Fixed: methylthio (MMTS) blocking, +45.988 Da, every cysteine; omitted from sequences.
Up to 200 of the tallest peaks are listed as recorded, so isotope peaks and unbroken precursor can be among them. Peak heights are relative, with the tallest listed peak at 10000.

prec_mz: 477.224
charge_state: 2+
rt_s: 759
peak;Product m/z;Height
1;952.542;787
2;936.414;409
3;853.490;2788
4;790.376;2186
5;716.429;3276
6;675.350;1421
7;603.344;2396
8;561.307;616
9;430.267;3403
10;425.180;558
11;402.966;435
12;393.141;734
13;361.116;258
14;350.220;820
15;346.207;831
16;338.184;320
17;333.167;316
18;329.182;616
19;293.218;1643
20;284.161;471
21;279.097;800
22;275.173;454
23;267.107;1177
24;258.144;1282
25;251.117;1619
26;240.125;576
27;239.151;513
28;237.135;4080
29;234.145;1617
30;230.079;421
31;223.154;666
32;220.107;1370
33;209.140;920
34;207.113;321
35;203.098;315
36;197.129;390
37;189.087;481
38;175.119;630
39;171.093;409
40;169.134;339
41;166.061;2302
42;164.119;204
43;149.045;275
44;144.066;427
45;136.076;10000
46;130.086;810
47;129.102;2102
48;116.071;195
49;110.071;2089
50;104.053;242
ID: YDNMPVSK [very high]
Modified residues: none | Calculated monoisotopic mass: 952.4324 Da | Bond coverage: 5 of 7
Interpreted peaks:
104.053	imm(M)
129.102	y1-H2O
130.086	y1-NH3
136.076	imm(Y)
234.145	y2
279.097	b2
284.161	internal PVS
361.116	internal DNM
393.141	b3
430.267	y4
561.307	y5
675.350	y6
790.376	y7
Likely interfering peptide: VHISGIAQK, charge 2, m/z 476.78; its peaks: b2 237.135, y2 275.173, y3 346.207, b3 350.220, y6 603.344, y7 716.429, y8 853.490

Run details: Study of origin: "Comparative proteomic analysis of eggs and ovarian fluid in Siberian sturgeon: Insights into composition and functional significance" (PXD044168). The sample derives from Acipenser baerii. The digesting enzyme was trypsin. These spectra were measured on Orbitrap Exploris 480.